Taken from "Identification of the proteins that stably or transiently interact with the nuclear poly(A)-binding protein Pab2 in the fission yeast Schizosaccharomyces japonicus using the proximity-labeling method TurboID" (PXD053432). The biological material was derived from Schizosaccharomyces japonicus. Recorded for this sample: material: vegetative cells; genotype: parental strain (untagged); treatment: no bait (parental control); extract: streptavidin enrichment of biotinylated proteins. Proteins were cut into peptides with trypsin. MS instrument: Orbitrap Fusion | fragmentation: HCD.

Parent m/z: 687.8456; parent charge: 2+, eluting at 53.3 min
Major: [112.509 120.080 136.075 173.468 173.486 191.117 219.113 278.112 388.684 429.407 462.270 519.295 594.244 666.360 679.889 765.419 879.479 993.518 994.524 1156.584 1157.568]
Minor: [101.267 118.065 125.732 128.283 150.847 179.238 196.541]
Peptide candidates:
  AFYNNVFGPFAK: 99%
Mods: none; Formula: C68H91N15O16; Precursor error: -0.1 ppm; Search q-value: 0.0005; Protein: Ornithine aminotransferase (car2, B6JVS7); Protein's organism: Schizosaccharomyces japonicus; Residues whose order the peaks leave open: A1-F2, P9-K12
Peak labels:
| m/z | ion |
|---|---|
| 120.080 | immonium F |
| 136.075 | immonium Y |
| 191.117 | a2 |
| 219.113 | b2 |
| 278.112 | internal YN |
| 462.270 | y4 |
| 519.295 | y5 |
| 666.360 | y6 |
| 765.419 | y7 |
| 879.479 | y8 |
| 993.518 | y9 |
| 1156.584 | y10 |